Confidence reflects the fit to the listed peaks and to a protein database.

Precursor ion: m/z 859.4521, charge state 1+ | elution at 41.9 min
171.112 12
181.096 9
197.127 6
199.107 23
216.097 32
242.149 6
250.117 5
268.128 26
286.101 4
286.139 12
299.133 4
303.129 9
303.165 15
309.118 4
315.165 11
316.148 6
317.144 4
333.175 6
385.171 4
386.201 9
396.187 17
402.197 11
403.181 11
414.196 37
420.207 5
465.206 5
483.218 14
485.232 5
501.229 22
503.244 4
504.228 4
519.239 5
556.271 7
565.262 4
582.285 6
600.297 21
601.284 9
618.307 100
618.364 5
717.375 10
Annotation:
  333.175 y3
  420.207 y4
  618.307 y6
  717.375 y7
  242.149 b3
  315.165 y3-H2O
  402.197 y4-H2O
  403.181 y4-NH3
  503.244 y5-H2O
  504.228 y5-NH3
  600.297 y6-H2O
  601.284 y6-NH3
  268.128 PTS-H2O internal
  286.139 PTS internal
  299.133 TSQ-H2O internal
  303.129 SQS internal
  317.144 TSQ internal
  414.196 PTSQ internal
  501.229 PTSQS internal
Rank 1: AAVPTSQSV (prob. 99%)
Mods: none
Error: +0.1 ppm
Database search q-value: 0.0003
Protein match: Zinc fingers and homeoboxes protein 1 (ZHX1, Q9UKY1)
Protein positions: 445-453
Neutral mass: 858.445 Da
Order not fixed by the main ion series: P4-T5, Q7-V9

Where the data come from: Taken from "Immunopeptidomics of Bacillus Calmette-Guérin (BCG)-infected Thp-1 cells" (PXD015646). Experimental condition: organism: Homo sapiens infected with Mycobacterium bovis BCG; strain: THP-1; material: macrophage-like cells (PMA-differentiated); treatment: infection with BCG-GFP; extract: HLA class I-bound peptides (W6/32 immunoprecipitation); fraction: pooled odd HPLC fractions. These peptides were analyzed without prior protease digestion. Run on Orbitrap Fusion Lumos.